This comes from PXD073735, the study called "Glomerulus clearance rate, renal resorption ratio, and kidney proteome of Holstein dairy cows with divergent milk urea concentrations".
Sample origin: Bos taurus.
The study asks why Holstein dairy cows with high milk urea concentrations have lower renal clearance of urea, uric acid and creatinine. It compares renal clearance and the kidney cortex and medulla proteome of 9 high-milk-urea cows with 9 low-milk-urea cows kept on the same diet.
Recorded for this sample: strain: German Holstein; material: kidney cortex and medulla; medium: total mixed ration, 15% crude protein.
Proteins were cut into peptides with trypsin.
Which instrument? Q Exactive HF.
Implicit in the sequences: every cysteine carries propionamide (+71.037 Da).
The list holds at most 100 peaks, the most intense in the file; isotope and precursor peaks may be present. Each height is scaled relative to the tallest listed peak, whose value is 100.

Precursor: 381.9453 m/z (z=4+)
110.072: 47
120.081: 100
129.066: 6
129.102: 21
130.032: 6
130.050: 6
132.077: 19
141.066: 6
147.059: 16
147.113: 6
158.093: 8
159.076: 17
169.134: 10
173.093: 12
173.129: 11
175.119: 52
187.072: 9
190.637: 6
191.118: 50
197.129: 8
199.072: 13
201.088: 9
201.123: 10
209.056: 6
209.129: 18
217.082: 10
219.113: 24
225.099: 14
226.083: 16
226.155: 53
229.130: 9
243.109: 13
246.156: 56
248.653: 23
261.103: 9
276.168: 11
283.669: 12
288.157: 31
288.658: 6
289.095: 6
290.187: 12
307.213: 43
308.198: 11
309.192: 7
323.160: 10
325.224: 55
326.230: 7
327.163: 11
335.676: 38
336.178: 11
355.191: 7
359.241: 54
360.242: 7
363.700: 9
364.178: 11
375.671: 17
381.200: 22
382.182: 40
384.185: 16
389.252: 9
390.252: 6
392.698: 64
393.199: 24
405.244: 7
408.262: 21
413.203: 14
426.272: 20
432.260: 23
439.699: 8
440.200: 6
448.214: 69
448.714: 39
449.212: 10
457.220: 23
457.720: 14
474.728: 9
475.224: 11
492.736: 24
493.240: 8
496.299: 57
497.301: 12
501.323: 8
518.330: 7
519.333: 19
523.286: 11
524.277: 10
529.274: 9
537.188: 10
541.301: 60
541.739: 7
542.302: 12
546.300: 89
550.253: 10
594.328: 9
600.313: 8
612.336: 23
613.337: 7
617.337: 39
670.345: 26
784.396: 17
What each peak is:
- 175.119: y1
- 246.156: y2
- 359.241: y3
- 496.299: y4
- 248.653: y4++
- 670.345: y5
- 335.676: y5++
- 784.396: y6
- 392.698: y6++
- 457.220: y7++
- 492.736: y8++
- 550.253: y9++
- 226.155: b2
- 325.224: b3
- 426.272: b4
- 541.301: b5
- 612.336: b6
- 158.093: y1-NH3
- 229.130: y2-NH3
- 327.163: y5-NH3++
- 384.185: y6-NH3++
- 448.214: y7-H2O++
- 541.739: y9-NH3++
- 209.129: b2-NH3
- 307.213: b3-H2O
- 308.198: b3-NH3
- 408.262: b4-H2O
- 523.286: b5-H2O
- 524.277: b5-NH3
- 594.328: b6-H2O
- 159.076: int(DA-CO)
- 169.134: int(PV-CO)
- 173.093: int(AE-CO)
- 173.129: int(VT-CO)
- 187.072: int(DA)
- 197.129: int(PV)
- 199.072: int(TD-H2O)
- 201.088: int(AE)
- 201.123: int(VT)
- 217.082: int(TD)
- 261.103: int(NC-CO)
- 289.095: int(NC)
- 413.203: int(PVTD)
- 110.072: immonium H
- 326.230: b3 iso1
- 336.178: y5++ iso1
- 360.242: y3 iso1
- 393.199: y6++ iso1
- 448.714: y7-H2O++ iso1
- 449.212: y7-H2O++ iso2
- 457.720: y7++ iso1
- 493.240: y8++ iso1
- 497.301: y4 iso1
- 542.302: b5 iso1
- 613.337: b6 iso1
Assignment: KPVTDAENCHLAR
Reliability: 99%
Backbone bonds with an ion: 11 of 12 | From protein: Serotransferrin (TF, Q29443) | Protein positions: 595-607 | Stretches of unproven order: K1-P2